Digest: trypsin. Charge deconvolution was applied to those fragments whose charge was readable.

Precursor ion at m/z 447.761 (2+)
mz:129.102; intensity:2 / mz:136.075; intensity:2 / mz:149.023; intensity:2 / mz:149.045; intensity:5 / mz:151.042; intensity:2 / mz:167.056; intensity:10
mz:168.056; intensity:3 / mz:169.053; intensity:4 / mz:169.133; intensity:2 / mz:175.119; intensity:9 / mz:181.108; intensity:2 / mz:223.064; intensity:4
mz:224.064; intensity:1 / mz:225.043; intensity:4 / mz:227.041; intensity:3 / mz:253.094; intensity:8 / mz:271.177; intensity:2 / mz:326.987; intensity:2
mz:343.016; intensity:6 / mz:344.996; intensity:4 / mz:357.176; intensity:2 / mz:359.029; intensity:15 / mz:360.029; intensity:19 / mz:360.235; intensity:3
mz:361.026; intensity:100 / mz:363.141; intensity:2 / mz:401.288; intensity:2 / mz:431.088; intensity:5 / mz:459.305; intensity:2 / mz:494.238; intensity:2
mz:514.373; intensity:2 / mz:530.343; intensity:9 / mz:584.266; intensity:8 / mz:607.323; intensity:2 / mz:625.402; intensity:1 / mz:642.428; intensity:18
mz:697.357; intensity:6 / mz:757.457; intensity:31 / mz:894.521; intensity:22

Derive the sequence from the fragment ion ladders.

In neutral form, the 2+ precursor at m/z 447.761 has a mass of 893.507 Da.

Reading from the C-terminal end, the y series starts at water plus a proton (19.018):
y1 175.119: +156.101 = R
y3 401.288: +226.169 = maybe L/I + L/I
y4 514.373: +113.085 = L/I
y5 642.428: +128.055 = Q
y6 757.457: +115.029 = D
Subtracting the last y ion from MH+: 137.06 = H

b ladder, read from the N-terminal end, beginning with a proton (1.007):
b2 253.094: +252.087 = a gap that could be D + H
b4 494.238: +241.144 = a gap that could be L/I + Q
b5 607.323: +113.085 = L/I
Mass difference, last b ion to MH+ minus H2O: 269.18 = a gap that could be L/I + R

Between the cleavages of b 607.323 and y 175.119, by the precursor mass: 113.08 = L/I

Sequence matched: HDQLLIR (theoretical mass 893.508 Da). The mass differences alone cannot distinguish L from I.

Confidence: 0.99
Annotation: 175.119 is y1; 253.094 is b2; 271.177 is y2-NH3; 357.176 is int. DQL; 363.141 is b3-H2O; 401.288 is y3; 494.238 is b4; 514.373 is y4; 607.323 is b5; 625.402 is y5-NH3; 642.428 is y5; 757.457 is y6; 894.521 is precursor